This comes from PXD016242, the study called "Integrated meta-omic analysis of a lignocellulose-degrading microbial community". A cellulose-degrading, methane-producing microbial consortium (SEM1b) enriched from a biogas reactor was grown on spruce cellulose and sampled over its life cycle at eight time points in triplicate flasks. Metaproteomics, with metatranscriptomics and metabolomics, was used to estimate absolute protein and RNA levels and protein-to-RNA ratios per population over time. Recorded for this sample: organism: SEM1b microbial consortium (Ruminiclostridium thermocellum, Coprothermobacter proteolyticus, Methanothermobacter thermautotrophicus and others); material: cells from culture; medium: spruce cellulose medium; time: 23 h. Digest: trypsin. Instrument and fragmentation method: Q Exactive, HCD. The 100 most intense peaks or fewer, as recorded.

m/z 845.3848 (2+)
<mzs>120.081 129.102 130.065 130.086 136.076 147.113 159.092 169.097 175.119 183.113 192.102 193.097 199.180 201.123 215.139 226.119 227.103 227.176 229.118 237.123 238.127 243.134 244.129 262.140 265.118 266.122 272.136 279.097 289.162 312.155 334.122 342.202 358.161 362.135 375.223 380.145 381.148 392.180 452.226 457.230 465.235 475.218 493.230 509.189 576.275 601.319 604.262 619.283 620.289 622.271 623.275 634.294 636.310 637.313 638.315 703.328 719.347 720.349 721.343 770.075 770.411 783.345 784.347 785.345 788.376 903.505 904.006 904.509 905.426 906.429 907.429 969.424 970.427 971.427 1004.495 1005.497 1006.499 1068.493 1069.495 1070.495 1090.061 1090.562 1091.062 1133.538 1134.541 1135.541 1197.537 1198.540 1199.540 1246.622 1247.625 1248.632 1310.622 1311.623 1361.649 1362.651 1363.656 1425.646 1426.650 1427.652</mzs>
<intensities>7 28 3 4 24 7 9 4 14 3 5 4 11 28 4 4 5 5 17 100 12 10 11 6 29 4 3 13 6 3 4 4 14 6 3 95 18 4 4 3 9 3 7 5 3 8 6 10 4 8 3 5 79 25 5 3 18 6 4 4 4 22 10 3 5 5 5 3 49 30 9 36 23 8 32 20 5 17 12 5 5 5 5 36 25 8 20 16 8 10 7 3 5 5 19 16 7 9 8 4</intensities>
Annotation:
136.08  imm(Y)
159.09  imm(W)
175.12  y1
201.12  internal DI-CO
215.14  internal IE-CO
229.12  internal DI
237.12  a2
238.13  a2 isotope
243.13  internal IE
265.12  b2
266.12  b2 isotope
272.14  y2-NH3
279.10  internal YD
289.16  y2
334.12  internal WM(ox)
342.20  internal IEV
358.16  internal DIE
362.14  b3-H2O
380.15  b3
381.15  b3 isotope
392.18  y6++
452.23  y3
457.23  internal DIEV
465.24  a4
475.22  b4-H2O
493.23  b4
604.26  b5-H2O
619.28  y5-NH3
620.29  y5-NH3 isotope
622.27  b5
623.28  b5 isotope
636.31  y5
637.31  y5 isotope
638.32  y5 2nd isotope
703.33  b6-H2O
719.35  y6-CH4SO
720.35  y6-CH4SO isotope
721.34  b6
783.35  y6
784.35  y6 isotope
785.35  y6 2nd isotope
905.43  y7-CH4SO
906.43  y7-CH4SO isotope
907.43  y7-CH4SO 2nd isotope
969.42  y7
970.43  y7 isotope
971.43  y7 2nd isotope
1004.50  y8-CH4SO
1005.50  y8-CH4SO isotope
1006.50  y8-CH4SO 2nd isotope
1068.49  y8
1069.50  y8 isotope
1070.50  y8 2nd isotope
1133.54  y9-CH4SO
1134.54  y9-CH4SO isotope
1135.54  y9-CH4SO 2nd isotope
1197.54  y9
1198.54  y9 isotope
1199.54  y9 2nd isotope
1246.62  y10-CH4SO
1247.63  y10-CH4SO isotope
1248.63  y10-CH4SO 2nd isotope
1310.62  y10
1311.62  y10 isotope
1361.65  y11-CH4SO
1362.65  y11-CH4SO isotope
1363.66  y11-CH4SO 2nd isotope
1425.65  y11
1426.65  y11 isotope
1427.65  y11 2nd isotope
Candidates, best first:
1. TYDIEVWM(ox)PSYNR	99%
Modifications: oxidation on M8; Calculated monoisotopic mass: 1688.7505 Da; Intensity explained: 86%; Bond coverage: 10 of 12; From protein: Serine--tRNA ligase (serS, F4LTB8); Location: 334-346; Residues whose order the peaks leave open: T1-Y2, P9-S10